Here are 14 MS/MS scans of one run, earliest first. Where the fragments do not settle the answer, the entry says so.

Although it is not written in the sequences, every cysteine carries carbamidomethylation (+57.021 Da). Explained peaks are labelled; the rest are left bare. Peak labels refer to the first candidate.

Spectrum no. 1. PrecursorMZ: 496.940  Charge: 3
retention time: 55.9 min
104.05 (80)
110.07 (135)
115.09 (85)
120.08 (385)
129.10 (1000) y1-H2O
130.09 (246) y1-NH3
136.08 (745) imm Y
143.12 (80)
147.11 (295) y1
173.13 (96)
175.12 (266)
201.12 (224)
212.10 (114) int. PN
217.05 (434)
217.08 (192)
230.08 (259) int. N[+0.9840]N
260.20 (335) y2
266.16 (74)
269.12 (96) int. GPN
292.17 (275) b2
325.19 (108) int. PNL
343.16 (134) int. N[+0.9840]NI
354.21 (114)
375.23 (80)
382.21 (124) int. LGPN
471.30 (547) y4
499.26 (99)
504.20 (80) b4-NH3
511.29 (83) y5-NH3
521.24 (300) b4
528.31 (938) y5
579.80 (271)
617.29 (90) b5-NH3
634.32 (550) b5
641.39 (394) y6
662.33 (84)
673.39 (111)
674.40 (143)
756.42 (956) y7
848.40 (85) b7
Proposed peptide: YKN[+0.9840]NIVDLGPNLK - 0.60; alternatively YKNN[+0.9840]IVDLGPNLK - 0.40

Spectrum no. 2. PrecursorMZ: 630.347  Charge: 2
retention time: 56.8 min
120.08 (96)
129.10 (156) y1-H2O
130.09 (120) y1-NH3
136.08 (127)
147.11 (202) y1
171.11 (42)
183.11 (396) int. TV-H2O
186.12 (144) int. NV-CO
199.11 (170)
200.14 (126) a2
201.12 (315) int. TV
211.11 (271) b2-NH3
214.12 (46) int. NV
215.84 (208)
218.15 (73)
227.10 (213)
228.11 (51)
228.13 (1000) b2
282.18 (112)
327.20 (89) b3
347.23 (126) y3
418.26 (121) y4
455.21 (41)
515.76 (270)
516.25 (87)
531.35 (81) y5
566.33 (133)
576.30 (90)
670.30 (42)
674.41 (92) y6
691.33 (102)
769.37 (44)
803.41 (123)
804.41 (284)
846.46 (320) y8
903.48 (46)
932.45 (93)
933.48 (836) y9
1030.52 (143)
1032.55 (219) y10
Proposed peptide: LNVSGDE[+14.0157]LATVK - 0.85; alternatively something unlisted - 0.15

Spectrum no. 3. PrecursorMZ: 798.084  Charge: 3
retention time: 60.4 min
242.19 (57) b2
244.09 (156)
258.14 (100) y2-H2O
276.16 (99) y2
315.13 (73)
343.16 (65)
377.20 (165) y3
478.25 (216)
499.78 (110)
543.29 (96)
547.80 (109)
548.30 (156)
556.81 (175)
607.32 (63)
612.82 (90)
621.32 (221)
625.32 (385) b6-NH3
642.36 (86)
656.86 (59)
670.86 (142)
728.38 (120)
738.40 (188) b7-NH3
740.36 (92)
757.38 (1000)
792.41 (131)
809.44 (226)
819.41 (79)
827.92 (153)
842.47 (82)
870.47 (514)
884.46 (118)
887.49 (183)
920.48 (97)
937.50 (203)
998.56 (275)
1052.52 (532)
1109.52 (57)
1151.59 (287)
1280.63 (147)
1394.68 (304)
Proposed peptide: LKDIGDIVEQEAKNIYGQTEK selected as M+1 - 0.45; alternatively something unlisted - 0.55

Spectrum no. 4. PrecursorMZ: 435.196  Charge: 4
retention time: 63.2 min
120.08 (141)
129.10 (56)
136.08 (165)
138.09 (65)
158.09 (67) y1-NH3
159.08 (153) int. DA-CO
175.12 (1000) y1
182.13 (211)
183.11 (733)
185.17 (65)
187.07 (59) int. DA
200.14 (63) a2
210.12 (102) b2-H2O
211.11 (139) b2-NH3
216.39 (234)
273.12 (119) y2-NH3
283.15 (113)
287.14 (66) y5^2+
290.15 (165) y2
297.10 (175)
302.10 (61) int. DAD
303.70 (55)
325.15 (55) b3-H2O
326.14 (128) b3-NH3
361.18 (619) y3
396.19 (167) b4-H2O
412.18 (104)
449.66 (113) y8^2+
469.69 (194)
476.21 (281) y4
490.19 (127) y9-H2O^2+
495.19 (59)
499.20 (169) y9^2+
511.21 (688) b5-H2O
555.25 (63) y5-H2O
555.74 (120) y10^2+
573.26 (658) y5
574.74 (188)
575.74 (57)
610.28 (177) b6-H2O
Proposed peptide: QVDADVLVATDPDADR + a calcium ion in place of two protons (+37.947 Da) (site open) - 0.90

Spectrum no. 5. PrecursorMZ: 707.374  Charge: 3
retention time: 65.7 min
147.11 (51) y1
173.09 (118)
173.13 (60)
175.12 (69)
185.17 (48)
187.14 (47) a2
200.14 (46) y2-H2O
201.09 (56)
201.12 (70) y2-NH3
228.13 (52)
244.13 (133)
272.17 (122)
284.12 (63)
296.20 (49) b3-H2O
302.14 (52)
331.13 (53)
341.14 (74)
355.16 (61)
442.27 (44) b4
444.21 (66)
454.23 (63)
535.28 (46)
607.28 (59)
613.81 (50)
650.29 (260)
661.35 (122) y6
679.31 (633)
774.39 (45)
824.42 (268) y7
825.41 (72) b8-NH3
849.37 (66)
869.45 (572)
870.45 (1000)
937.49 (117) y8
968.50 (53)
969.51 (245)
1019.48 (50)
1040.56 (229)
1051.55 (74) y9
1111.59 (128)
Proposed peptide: ITVQQNTGNLNIYN[+0.9840]SQIAK - 0.60; alternatively ITVQQNTGNLNIYNSQ[+0.9840]IAK - 0.25; alternatively something unlisted - 0.15

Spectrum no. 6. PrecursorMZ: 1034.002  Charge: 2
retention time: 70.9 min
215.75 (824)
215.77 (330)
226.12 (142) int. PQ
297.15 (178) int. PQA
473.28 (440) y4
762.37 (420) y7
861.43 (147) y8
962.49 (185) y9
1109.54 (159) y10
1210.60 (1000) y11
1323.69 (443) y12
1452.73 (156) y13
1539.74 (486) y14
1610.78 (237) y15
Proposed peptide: GSSPQASEITFTVSSN[+0.9840]GQLR - 0.98

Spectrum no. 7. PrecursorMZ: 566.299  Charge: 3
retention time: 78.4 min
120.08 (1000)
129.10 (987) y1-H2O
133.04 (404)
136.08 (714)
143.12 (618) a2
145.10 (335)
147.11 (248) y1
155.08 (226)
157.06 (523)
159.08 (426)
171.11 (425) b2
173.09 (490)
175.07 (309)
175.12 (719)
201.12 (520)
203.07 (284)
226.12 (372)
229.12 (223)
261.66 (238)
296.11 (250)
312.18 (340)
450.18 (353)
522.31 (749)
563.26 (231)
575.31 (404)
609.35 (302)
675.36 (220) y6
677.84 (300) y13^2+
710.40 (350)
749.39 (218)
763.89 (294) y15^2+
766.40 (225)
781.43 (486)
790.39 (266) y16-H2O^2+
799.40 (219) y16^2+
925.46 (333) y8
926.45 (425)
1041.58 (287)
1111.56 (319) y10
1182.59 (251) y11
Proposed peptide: VATAATASVLDIVNSDK, carrying a sodium ion in place of a proton (+21.982 Da) at an undetermined site - 0.90

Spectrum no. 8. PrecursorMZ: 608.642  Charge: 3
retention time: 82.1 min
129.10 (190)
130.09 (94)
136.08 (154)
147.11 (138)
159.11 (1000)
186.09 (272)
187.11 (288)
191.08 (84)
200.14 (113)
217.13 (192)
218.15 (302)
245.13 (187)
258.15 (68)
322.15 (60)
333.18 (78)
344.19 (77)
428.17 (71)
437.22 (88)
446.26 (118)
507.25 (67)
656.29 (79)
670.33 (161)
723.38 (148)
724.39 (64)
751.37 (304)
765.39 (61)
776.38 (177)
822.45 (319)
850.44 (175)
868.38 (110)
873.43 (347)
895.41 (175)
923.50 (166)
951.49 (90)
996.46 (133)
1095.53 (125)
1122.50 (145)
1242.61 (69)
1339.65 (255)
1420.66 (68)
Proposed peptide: unknown

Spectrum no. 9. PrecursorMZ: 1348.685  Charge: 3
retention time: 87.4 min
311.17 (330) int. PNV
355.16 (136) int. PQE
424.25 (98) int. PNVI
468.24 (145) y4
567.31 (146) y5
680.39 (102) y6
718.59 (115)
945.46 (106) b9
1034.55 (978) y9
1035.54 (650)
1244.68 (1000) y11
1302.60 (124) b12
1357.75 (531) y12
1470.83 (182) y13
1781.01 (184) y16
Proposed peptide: KATEQTSQAQTQSQSQAEQSNPNVILPIPQELVGTYK selected as M+2 - 0.75; alternatively something unlisted - 0.25

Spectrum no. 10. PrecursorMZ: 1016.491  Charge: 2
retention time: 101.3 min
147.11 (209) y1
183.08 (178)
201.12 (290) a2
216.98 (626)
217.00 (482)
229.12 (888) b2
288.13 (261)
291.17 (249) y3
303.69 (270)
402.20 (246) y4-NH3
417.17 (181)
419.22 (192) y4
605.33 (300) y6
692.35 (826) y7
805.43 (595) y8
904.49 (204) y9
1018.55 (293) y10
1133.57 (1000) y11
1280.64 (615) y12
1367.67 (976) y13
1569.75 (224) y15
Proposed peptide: VEFSAMSFN[+0.9840]NVLSSVQSGK - 0.85; alternatively VEFSAMSFNN[+0.9840]VLSSVQSGK - 0.15

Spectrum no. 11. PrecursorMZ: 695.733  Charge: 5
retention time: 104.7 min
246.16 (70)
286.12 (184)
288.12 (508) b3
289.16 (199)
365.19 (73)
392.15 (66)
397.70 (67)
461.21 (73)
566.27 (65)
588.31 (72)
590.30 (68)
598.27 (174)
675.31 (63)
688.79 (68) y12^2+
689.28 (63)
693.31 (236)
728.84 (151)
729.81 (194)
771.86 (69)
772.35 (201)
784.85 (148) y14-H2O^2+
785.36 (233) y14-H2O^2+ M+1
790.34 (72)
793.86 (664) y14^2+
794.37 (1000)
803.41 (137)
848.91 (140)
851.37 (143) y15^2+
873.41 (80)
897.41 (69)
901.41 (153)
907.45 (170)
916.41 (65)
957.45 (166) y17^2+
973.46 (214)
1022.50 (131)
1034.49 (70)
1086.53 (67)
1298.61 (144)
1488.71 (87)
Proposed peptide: TADLPAGRDETTSFVLVDPLPSGYQFNPEATK plus a calcium ion in place of two protons (+37.947 Da), site not determined - 0.40; alternatively something unlisted - 0.60

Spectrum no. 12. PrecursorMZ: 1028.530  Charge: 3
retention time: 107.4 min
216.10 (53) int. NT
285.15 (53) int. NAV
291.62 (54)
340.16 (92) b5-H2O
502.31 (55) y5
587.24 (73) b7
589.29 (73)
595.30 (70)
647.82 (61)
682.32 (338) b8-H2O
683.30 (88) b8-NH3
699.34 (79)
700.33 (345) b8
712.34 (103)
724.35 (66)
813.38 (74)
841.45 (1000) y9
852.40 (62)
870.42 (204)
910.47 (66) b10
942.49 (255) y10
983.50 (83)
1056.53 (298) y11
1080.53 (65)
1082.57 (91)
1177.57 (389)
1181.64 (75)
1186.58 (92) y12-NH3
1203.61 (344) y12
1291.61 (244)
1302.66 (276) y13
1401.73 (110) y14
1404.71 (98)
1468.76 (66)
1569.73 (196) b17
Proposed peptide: AGAGTN[+0.9840]NIPITEATEAGIVVFNTPGANANAVK - 0.45; alternatively AGAGTNN[+0.9840]IPITEATEAGIVVFNTPGANANAVK - 0.45

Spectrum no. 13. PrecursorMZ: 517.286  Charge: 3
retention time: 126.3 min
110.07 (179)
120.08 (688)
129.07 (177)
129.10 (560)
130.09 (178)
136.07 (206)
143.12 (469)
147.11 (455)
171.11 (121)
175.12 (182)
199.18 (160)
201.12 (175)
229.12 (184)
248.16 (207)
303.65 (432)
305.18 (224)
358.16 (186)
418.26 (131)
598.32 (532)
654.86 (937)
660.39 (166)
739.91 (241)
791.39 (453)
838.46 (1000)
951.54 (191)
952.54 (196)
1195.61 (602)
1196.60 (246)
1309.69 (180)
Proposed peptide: none found

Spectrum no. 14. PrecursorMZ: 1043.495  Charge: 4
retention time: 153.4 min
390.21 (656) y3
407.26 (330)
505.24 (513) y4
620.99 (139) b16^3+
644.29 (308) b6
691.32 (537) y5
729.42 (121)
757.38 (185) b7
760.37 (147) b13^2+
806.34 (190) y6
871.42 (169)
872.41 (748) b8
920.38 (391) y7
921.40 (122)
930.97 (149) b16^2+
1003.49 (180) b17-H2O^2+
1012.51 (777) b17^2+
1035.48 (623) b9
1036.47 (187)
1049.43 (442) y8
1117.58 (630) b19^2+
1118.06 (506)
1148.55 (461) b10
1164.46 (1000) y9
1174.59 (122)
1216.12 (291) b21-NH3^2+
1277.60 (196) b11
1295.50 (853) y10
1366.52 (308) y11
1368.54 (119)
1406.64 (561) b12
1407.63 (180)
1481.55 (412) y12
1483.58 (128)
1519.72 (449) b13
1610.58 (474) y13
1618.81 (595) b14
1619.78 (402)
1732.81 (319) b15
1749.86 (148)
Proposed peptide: RSAAEQ[+0.9840]IDYIEELVNKYPIITIEDAMDENDWDGWK - 0.90

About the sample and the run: Origin (species): Streptococcus mutans serotype C. Recorded for this sample: material: cytoplasmic membrane; medium: Terleckyj defined medium; genotype: srtA deletion. Enzyme: trypsin. Instrument | Q Exactive HF.